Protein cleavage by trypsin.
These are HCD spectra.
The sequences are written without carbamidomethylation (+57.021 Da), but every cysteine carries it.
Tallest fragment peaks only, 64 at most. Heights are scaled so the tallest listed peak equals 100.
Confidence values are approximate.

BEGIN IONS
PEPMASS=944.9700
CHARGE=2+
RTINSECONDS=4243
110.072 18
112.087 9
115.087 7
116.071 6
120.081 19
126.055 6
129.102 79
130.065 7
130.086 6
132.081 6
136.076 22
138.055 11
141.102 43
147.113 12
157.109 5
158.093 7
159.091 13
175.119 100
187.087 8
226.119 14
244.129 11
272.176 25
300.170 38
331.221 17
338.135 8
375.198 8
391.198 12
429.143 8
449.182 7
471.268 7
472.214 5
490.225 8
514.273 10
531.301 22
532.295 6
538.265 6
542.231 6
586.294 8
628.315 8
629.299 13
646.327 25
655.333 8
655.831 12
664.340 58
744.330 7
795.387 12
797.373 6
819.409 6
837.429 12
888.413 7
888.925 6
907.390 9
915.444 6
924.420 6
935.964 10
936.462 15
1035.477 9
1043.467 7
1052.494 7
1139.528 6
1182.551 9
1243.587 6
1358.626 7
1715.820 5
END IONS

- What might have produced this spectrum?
  IWFDKFKYDDAERR
Conf.: 0.99
Other possibilities: nothing close

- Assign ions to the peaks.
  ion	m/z
y1	175.12
y2	331.22
y4	531.30
y5	646.33
y7	924.42
y10++	664.34
y12++	795.39
b2	300.17
b6	837.43
b10	1358.63
y1-H2O	157.11
y1-NH3	158.09
y4-NH3	514.27
y5-H2O	628.32
y5-NH3	629.30
y6-NH3	744.33
y7-NH3	907.39
y8-NH3	1035.48
y9-NH3	1182.55
y10-H2O++	655.33
y10-NH3++	655.83
b6-H2O	819.41
a2	272.18
p-H2O++	935.96
p-NH3++	936.46
int(DK)	244.13
int(FDK)	391.20
int(WFD)	449.18
int(DAER)	472.21
int(FDKF)	538.27
imm. R-NH3	112.09
imm. F	120.08
imm. Y	136.08
imm. W	159.09

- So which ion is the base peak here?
  The signal at m/z 175.119 is annotated y1: the last residue (R), charge 1+.

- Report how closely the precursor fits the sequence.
  m/z calculated: 944.9707. Resulting error: -0.7 ppm.